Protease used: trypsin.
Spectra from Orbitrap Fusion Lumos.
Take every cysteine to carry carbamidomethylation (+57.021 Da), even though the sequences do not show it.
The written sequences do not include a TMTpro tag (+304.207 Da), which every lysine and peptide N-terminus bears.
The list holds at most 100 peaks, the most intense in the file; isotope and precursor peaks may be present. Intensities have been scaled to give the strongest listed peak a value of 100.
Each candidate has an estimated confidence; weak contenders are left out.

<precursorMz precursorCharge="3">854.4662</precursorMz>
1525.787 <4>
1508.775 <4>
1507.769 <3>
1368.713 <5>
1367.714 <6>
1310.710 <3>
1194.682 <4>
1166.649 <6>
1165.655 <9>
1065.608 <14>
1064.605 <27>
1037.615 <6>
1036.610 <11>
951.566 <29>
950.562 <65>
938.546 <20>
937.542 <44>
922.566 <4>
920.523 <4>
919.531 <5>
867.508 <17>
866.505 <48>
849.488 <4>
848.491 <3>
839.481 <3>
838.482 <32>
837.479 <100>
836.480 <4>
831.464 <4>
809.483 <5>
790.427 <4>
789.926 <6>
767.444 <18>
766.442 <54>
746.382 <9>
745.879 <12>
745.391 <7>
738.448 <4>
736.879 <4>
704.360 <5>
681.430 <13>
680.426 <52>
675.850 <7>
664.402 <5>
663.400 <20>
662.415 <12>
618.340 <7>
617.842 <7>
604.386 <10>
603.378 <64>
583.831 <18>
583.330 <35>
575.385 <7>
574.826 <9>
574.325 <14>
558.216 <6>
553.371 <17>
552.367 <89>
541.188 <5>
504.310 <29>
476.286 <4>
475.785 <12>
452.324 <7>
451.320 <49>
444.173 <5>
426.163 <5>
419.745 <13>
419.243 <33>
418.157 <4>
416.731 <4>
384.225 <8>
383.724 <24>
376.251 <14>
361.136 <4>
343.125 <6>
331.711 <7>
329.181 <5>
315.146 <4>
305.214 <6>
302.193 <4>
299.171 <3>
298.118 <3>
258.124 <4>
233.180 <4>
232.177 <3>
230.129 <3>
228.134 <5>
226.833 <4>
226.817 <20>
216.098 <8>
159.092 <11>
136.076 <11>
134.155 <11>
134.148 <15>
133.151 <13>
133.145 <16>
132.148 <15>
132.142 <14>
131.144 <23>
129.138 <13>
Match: AQVYALNTSDGTVAWQTK (almost certain)
Mods: only the fixed ones; Chemical formula: C102[13C]14H183N25[15N]4O35; Monoisotopic mass: 2560.3782 Da; Precursor mass error: -0.6 ppm; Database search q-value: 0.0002; Stretches of unproven order: S9-D10, G11-T12
Fragment ions: 129.138: reporter, 131.144: reporter, 132.142: reporter, 132.148: reporter, 133.145: reporter, 133.151: reporter, 134.148: reporter, 134.155: reporter, 136.076: immonium Y, 159.092: immonium W, 216.098: int NT, 228.134: int QV, 230.129: int AW-CO, 258.124: int AW, 299.171: int ALN, 305.214: whole tag, 315.146: int WQ, 329.181: int LNT, 331.711: y3-H2O++, 361.136: int TSDG, 376.251: b1, 418.157: int NTSD, 451.320: y1, 452.324: y1 iso1, 504.310: b2, 552.367: y2, 553.371: y2 iso1, 575.385: a3, 603.378: b3, 604.386: b3 iso1, 662.415: y3-H2O, 663.400: y3-NH3, 664.402: y3-NH3 iso1, 680.426: y3, 681.430: y3 iso1, 738.448: a4, 766.442: b4, 767.444: b4 iso1, 809.483: a5, 837.479: b5, 838.482: b5 iso1, 839.481: b5 iso2, 848.491: y4-H2O, 866.505: y4, 867.508: y4 iso1, 919.531: y5-H2O, 920.523: y5-NH3, 922.566: a6, 937.542: y5, 938.546: y5 iso1, 950.562: b6, 951.566: b6 iso1, 1036.610: y6, 1037.615: y6 iso1, 1064.605: b7, 1065.608: b7 iso1, 1165.655: b8, 1166.649: b8 iso1, 1194.682: y8, 1367.714: b10, 1368.713: b10 iso1, 1507.769: b12-H2O, 1508.775: b12-H2O iso1, 1525.787: b12